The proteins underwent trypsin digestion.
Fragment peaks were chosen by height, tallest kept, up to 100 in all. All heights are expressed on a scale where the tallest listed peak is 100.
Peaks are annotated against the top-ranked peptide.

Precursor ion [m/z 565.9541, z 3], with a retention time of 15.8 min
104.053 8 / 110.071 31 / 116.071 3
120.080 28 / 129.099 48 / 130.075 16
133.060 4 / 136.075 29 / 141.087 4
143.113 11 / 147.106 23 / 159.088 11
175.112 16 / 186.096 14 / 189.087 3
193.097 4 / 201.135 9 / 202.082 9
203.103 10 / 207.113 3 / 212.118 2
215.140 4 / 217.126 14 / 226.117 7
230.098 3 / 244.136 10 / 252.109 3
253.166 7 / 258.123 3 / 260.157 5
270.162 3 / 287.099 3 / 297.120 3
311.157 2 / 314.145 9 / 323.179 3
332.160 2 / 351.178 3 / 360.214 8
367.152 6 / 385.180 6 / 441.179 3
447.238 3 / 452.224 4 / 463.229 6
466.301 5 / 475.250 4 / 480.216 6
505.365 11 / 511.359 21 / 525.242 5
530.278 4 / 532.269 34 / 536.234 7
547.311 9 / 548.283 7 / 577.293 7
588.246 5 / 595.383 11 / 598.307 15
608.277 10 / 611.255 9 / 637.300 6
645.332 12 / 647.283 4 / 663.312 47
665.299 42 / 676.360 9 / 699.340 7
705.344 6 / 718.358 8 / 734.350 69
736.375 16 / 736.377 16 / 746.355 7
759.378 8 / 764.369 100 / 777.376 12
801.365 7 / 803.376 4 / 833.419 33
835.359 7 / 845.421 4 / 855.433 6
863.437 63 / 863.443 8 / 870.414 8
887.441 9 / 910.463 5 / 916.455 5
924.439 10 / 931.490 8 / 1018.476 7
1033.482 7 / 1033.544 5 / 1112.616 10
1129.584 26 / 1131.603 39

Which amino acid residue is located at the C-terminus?
It is lysine (K).

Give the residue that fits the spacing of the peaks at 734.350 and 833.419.
The gap is 99.069, which matches valine (V), residue mass 99.068.

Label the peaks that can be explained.
y4 (475.25), y5 (532.27), y6 (663.31), y6(2+) (332.16), y7 (734.35), y8 (833.42), b4 (351.18), b5 (480.22), b7 (608.28), b8 (665.30), b9 (764.37), b10 (863.44), b12 (1033.54), y5-NH3(2+) (258.12), b8-H2O (647.28), b9-H2O (746.36), b10-H2O (845.42), a5 (452.22), a8 (637.30), a9 (736.38), int GGH (252.11), int GDN (287.10), imm(M) (104.05), imm(H) (110.07)

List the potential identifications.
VGGHEGAGVVVAMGDNVK - high

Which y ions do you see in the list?
y4, y5, y6, y7 and y8.

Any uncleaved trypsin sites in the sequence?
None present.

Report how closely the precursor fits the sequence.
Using the theoretical m/z of 565.9543, one obtains an error of -0.3 ppm.

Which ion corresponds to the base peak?
The identity of the m/z 764.369 peak is b9: the first 9 residues (VGGHEGAGV), charge 1+.